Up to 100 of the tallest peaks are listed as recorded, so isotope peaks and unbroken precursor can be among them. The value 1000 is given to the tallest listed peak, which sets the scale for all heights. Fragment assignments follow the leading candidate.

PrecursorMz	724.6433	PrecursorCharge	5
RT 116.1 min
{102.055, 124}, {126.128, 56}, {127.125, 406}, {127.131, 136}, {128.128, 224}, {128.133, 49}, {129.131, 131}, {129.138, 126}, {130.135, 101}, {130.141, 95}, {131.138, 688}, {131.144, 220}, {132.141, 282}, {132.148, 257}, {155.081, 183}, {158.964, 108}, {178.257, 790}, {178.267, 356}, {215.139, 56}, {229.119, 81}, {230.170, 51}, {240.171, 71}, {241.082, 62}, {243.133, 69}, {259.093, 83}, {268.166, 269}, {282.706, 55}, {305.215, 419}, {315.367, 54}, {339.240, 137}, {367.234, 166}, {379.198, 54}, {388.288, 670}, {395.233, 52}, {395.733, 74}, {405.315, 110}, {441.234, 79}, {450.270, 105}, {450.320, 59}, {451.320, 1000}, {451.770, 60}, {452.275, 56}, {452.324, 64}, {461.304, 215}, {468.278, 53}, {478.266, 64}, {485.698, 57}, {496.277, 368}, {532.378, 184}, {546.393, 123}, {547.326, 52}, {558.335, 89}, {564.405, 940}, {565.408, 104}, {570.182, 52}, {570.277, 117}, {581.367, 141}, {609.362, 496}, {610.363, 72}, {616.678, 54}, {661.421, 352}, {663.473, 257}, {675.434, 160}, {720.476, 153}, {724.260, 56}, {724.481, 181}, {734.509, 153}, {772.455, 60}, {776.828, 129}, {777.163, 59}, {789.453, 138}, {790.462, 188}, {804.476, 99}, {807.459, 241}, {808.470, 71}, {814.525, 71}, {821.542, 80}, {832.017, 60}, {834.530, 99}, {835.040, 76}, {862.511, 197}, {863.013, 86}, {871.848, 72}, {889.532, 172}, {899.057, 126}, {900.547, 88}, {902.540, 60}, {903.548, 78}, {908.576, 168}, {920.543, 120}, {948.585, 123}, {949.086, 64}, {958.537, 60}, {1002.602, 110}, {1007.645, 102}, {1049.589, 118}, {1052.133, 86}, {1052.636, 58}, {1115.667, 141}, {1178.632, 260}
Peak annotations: 451.320 (y1); 564.405 (y2); 282.706 (y2 2+); 663.473 (y3); 734.509 (y4); 821.542 (y5); 908.576 (y6); 1007.645 (y7); 720.476 (y8 2+); 834.530 (y10 2+); 899.057 (y11 2+); 948.585 (y12 2+); 776.828 (y13 3+); 814.525 (y14 3+); 900.547 (y16 3+); 155.081 (b2); 268.166 (b3); 367.234 (b4); 496.277 (b5); 609.362 (b6); 807.459 (b8); 920.543 (b9); 1049.589 (b10); 1178.632 (b11); 862.511 (b13 2+); 546.393 (y2-H2O); 478.266 (b5-H2O); 789.453 (b8-H2O); 902.540 (b9-H2O); 240.171 (a3); 339.240 (a4); 468.278 (a5); 581.367 (a6); 215.139 (internal TL); 229.119 (internal VE); 241.082 (internal EE-H2O); 243.133 (internal EL); 259.093 (internal EE); 441.234 (internal ELPT); 532.378 (internal K[+304.2071]V); 570.277 (internal PTLEE); 661.421 (internal K[+304.2071]VE); 675.434 (internal ELK[+304.2071]); 790.462 (internal K[+304.2071]VEE); 804.476 (internal EELK[+304.2071]); 102.055 (imm(E)); 305.215 (intact tag); 126.128 (tag reporter); 127.125 (tag reporter); 127.131 (tag reporter); 128.128 (tag reporter); 128.133 (tag reporter); 129.131 (tag reporter); 129.138 (tag reporter); 130.135 (tag reporter); 130.141 (tag reporter); 131.138 (tag reporter); 131.144 (tag reporter); 132.141 (tag reporter); 132.148 (tag reporter); 452.324 (y1 13C); 565.408 (y2 13C); 610.363 (b6 13C); 777.163 (y13 3+ 13C); 863.013 (b13 2+ 13C); 949.086 (y12 2+ 13C)
Candidate sequences:
1) PGIVELPTLEELK[+304.2071]VEEVK[+304.2071]VSSAVLK[+304.2071] [99%]
PTMs: a TMTpro tag on K13, a TMTpro tag on K18 and a TMTpro tag on K25
Formula: C147[13C]21H287N31[15N]6O48
Monoisotopic mass: 3618.1681 Da
Mass error: +3.3 ppm
Intensity explained: 73%
Backbone bonds with an ion: 21 of 24
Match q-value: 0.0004
Measured neutral mass: 3618.180 Da
Order not shown by the fragments: P1-G2, P7-T8, E16-V17

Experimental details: In terms of species, the sample is from Mus musculus. Heart tissue was minced, homogenized and lysed in 9 M urea, 50 mM Tris pH 8 with phosphatase and protease inhibitors. LC-MS/MS was run on an Orbitrap Fusion Lumos. Digestion: trypsin. Precursors were fragmented using HCD; instrument: Orbitrap Fusion Lumos.